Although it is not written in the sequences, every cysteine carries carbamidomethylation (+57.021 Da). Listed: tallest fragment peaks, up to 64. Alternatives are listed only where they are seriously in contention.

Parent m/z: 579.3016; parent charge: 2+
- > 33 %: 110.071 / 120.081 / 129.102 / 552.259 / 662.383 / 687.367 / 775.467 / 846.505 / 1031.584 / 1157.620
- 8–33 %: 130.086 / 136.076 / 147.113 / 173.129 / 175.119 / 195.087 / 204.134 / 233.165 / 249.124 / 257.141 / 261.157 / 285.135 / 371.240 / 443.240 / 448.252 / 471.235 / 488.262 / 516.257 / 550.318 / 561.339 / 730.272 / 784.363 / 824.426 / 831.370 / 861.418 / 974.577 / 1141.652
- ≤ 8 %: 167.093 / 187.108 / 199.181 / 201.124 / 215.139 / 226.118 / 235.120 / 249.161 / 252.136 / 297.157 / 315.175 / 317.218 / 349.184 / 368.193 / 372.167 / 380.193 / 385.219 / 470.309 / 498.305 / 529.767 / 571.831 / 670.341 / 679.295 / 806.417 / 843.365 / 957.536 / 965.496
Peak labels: 147.113 (y1); 261.157 (y2); 687.367 (y6); 824.426 (y7); 529.767 (y9++); 187.108 (b2); 471.235 (b4); 784.363 (b7); 129.102 (y1-H2O); 130.086 (y1-NH3); 670.341 (y6-NH3); 806.417 (y7-H2O); 443.240 (a4); 372.167 (int(SFH)); 110.071 (Imm-H); 120.081 (Imm-F)
Possible identities:
- VSFHPSEINK | near certain
Modified residues: none; Theoretical neutral mass: 1156.5877 Da; Error: +0.8 ppm; Neutral mass: 1156.589 Da; Residues the ladder does not order: P5-E7

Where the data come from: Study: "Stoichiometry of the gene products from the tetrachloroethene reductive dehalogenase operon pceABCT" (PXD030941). The protease here was trypsin. Spectrometer: Orbitrap Exploris 480.